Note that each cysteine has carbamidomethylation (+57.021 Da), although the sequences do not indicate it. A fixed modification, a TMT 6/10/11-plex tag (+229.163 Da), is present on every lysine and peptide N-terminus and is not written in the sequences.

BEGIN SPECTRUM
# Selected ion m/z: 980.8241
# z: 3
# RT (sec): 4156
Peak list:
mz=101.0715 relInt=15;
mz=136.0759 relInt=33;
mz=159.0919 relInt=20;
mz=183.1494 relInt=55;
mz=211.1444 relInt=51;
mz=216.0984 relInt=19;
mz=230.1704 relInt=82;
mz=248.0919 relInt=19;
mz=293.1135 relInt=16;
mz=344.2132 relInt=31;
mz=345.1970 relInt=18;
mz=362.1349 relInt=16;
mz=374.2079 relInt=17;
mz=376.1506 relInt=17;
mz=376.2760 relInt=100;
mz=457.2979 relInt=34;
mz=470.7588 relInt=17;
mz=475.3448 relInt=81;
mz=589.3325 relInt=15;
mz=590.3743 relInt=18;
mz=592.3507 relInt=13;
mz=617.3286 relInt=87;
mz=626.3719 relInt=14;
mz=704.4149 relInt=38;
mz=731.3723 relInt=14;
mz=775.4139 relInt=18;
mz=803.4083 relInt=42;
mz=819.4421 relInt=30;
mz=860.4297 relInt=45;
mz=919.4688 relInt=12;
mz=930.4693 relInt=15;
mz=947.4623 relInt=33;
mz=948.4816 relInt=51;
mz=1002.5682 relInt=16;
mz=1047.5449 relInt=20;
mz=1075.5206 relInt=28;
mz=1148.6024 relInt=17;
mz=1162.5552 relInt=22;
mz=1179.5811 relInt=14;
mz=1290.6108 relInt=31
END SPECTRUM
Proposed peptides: {"NLCWGSQSQPLYETVEDNDVK": 0.99}
Modifications: only the fixed ones
Cleavages seen: 17 of 20
Taxon: Mus musculus
Measured neutral mass: 2939.450 Da
Fragment annotation:
| m/z | ion |
|---|---|
| 376.28 | y1 |
| 617.33 | b3 |
| 230.17 | whole tag |
| 475.34 | y2 |
| 183.15 | int. PL-CO |
| 211.14 | int. PL |
| 948.48 | y6 |
| 860.43 | b5 |
| 803.41 | b4 |
| 704.41 | y4 |
| 457.30 | b2 |
| 136.08 | imm Y |
| 947.46 | b6 |
| 344.21 | b1 |
| 1290.61 | b9 |
| 819.44 | y5 |
| 1075.52 | b7 |
| 1162.56 | b8 |
| 1047.54 | y7 |
| 159.09 | imm W |
| 216.10 | int. SQ |
| 775.41 | a4 |
| 590.37 | y3 |
| 374.21 | int. PLY |
| 1148.60 | y8 |
| 293.11 | int. YE |
| 930.47 | y6-H2O |
| 101.07 | imm Q |
| 589.33 | a3 |
| 919.47 | a6 |

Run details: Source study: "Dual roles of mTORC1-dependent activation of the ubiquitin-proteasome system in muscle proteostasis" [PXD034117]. The biological material was derived from Mus musculus. Sample details: material: skeletal muscle. The protein sample was treated with trypsin for digestion. Recorded on Q Exactive HF.